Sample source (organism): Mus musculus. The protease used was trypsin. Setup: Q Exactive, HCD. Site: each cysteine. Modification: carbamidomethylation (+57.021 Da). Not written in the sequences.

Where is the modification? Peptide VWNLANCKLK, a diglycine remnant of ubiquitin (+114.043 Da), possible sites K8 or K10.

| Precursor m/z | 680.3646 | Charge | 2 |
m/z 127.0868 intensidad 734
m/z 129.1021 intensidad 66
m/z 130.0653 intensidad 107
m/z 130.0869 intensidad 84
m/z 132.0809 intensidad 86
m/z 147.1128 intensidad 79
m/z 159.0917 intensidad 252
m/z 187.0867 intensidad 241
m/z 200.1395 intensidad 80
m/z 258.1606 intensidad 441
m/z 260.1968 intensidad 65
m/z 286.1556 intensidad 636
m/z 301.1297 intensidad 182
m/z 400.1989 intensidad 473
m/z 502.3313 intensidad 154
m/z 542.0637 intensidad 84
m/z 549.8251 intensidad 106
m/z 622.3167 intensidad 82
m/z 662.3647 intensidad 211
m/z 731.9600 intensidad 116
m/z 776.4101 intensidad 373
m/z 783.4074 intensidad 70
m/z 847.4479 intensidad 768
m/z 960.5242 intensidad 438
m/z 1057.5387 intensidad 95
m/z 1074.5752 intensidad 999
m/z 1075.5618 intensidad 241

Evidence: y1 at 147.1128 and y2 at 260.1968. Fits K8. Does not fit K10. The modification lies on K8, hence VWNLANCK(gg)LK.

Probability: 99%
Annotated peaks: 129.1021 is y1-H2O | 130.0869 is y1-NH3 | 147.1128 is y1 | 159.0917 is imm. W | 258.1606 is a2 | 260.1968 is y2 | 286.1556 is b2 | 301.1297 is internal-WN | 400.1989 is b3 | 502.3313 is y3 | 622.3167 is y9-NH3^2 | 662.3647 is y4 | 776.4101 is y5 | 847.4479 is y6 | 960.5242 is y7 | 1057.5387 is y8-NH3 | 1074.5752 is y8